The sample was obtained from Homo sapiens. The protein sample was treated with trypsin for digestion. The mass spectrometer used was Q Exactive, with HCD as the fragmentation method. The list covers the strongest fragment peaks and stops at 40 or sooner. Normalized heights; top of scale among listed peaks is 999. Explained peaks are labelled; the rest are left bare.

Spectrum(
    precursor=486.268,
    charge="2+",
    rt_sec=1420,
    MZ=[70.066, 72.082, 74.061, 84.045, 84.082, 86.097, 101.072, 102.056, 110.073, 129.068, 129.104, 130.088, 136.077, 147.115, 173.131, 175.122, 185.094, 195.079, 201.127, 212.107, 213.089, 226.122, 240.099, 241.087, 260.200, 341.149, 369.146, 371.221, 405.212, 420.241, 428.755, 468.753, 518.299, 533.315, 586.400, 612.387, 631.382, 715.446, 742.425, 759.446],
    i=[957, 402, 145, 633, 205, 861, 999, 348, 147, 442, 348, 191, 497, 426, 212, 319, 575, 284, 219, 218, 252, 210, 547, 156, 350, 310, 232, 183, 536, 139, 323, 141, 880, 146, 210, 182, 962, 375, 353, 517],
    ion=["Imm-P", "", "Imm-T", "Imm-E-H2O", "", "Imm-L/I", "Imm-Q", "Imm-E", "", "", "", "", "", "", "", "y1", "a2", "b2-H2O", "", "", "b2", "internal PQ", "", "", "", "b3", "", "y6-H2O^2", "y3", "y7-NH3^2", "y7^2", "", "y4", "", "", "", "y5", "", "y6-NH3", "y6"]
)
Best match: DPQLLTER
How sure: confident
Calculated monoisotopic mass: 970.5084 Da | From protein: Aspartate--tRNA ligase, cytoplasmic (DARS1, P14868) | Position in protein: 434-441 | Specificity: one end was not made by the enzyme